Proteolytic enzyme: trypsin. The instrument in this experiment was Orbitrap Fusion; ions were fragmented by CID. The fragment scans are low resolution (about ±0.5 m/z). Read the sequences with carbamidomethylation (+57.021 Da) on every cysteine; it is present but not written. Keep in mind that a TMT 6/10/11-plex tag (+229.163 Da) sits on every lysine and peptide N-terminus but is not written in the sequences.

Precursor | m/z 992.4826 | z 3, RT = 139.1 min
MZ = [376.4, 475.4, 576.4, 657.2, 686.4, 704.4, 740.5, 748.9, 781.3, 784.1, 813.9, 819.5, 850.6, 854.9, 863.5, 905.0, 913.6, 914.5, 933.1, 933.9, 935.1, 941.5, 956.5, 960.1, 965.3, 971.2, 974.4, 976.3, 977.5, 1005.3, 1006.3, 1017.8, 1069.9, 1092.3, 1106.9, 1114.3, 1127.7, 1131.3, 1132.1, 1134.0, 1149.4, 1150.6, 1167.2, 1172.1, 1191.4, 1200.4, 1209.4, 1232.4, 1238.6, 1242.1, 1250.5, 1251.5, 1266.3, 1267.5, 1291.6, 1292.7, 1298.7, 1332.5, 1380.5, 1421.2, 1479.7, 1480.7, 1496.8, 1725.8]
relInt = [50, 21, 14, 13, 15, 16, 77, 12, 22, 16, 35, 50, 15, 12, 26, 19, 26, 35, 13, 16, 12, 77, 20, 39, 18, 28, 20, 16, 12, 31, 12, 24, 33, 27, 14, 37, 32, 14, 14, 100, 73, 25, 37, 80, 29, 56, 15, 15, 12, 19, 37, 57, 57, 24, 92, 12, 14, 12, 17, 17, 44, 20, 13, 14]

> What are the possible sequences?
CVEYCPEVNVM(+15.99)VTGSWDQTVK - 99%

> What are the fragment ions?
376.4 -> y1; 475.4 -> y2; 576.4 -> y3; 704.4 -> y4; 740.5 -> b10++; 748.9 -> y11++; 781.3 -> b4; 813.9 -> b11++; 819.5 -> y5; 863.5 -> b12++; 905.0 -> y14++; 913.6 -> b13++; 1005.3 -> y6; 1006.3 -> y6 13C; 1017.8 -> y16++; 1069.9 -> b16-H2O++; 1092.3 -> y7; 1149.4 -> y8; 1167.2 -> b7; 1191.4 -> b18-H2O++; 1200.4 -> b18++; 1232.4 -> y9-H2O; 1242.1 -> b19-H2O++; 1250.5 -> y9; 1251.5 -> b19++; 1266.3 -> b8; 1267.5 -> b8 13C; 1291.6 -> b20-H2O++; 1332.5 -> y10-NH3; 1380.5 -> b9; 1479.7 -> b10; 1480.7 -> b10 13C; 1496.8 -> y11

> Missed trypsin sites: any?
No, none.